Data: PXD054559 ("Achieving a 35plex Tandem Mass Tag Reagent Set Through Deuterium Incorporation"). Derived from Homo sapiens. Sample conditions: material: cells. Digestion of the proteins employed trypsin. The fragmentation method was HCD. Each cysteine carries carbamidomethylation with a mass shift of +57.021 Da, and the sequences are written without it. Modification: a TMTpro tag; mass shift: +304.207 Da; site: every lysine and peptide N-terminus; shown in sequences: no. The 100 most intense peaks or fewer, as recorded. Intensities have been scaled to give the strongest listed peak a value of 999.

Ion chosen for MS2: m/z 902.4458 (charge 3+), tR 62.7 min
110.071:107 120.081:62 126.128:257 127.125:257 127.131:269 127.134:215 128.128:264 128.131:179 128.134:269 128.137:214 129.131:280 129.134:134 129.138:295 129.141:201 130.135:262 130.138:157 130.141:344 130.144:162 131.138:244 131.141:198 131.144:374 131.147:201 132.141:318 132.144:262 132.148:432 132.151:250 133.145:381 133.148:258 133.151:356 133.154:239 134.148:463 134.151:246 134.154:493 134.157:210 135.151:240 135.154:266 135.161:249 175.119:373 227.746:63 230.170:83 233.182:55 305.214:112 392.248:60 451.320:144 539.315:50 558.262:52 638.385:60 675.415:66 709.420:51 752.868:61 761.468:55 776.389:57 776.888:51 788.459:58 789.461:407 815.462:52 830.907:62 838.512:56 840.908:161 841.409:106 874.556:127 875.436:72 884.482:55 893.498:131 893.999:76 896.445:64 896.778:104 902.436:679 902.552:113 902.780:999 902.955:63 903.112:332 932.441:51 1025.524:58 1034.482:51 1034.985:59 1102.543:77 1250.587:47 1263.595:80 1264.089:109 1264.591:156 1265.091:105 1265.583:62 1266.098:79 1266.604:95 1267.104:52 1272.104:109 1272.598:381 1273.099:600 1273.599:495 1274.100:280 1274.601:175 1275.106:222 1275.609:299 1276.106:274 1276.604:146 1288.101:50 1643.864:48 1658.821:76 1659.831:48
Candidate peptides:
#1 SFVASNDEGVATVGLVSSTGPGGDR + a sodium ion in place of a proton (+21.982 Da) (site open) | 0.90
Measured neutral mass: 2704.316 Da
Interpreted peaks:
175.119 → y1
558.262 → y6
932.441 → y10
1102.543 → y12
840.908 → y18(2+)
1034.482 → y22(2+)
392.248 → b1
539.315 → b2
638.385 → b3
709.420 → b4
1025.524 → b7
896.445 → parent-H2O(3+)
120.081 → imm F
305.214 → cleaved tag
126.128 → reporter
127.125 → reporter
127.131 → reporter
127.134 → reporter
128.128 → reporter
128.131 → reporter
128.134 → reporter
128.137 → reporter
129.131 → reporter
129.134 → reporter
129.138 → reporter
129.141 → reporter
130.135 → reporter
130.138 → reporter
130.141 → reporter
130.144 → reporter
131.138 → reporter
131.141 → reporter
131.144 → reporter
131.147 → reporter
132.141 → reporter
132.144 → reporter
132.148 → reporter
132.151 → reporter
133.145 → reporter
133.148 → reporter
133.151 → reporter
133.154 → reporter
134.148 → reporter
134.151 → reporter
134.154 → reporter
134.157 → reporter
135.151 → reporter
135.154 → reporter
135.161 → reporter
841.409 → y18(2+) M+1
896.778 → parent-H2O(3+) M+1
1034.985 → y22(2+) M+1